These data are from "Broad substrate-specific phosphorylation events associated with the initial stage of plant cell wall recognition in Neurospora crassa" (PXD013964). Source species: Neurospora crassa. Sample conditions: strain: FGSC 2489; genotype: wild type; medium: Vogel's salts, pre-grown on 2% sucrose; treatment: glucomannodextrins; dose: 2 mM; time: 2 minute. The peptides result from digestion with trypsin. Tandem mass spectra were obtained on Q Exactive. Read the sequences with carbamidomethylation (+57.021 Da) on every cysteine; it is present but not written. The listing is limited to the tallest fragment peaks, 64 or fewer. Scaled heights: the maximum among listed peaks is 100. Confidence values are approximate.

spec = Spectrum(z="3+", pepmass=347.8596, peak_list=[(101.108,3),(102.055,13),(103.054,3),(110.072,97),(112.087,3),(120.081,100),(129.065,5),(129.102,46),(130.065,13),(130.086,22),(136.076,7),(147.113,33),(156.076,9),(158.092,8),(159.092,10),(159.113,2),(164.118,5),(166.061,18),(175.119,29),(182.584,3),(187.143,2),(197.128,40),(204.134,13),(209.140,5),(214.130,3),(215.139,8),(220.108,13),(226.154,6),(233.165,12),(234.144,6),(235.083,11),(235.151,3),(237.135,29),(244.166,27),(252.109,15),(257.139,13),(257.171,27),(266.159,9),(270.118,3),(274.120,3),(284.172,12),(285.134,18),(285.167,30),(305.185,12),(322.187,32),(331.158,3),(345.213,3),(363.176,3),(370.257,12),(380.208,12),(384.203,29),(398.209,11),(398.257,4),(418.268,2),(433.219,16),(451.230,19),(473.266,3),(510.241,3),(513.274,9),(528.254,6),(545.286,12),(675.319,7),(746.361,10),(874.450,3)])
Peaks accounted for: immonium K at 101.108; immonium H at 110.072; immonium F at 120.081; y1-H2O at 129.102; y1-NH3 at 130.086; y1 at 147.113; a2 at 209.140; b2 at 237.135; y2-H2O at 266.159; y2 at 284.172; b3 at 384.203; y4-NH3 at 528.254; y4 at 545.286
Candidates, best first: {"VHFIFNHK": 0.99}
Calculated mass: 1040.5556 Da; Mass error: +1.3 ppm; Matched intensity: 43%; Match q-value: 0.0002; From protein: Calreticulin (NCU09265, Q7SF45); Protein positions: 193-200; Neutral mass: 1040.557 Da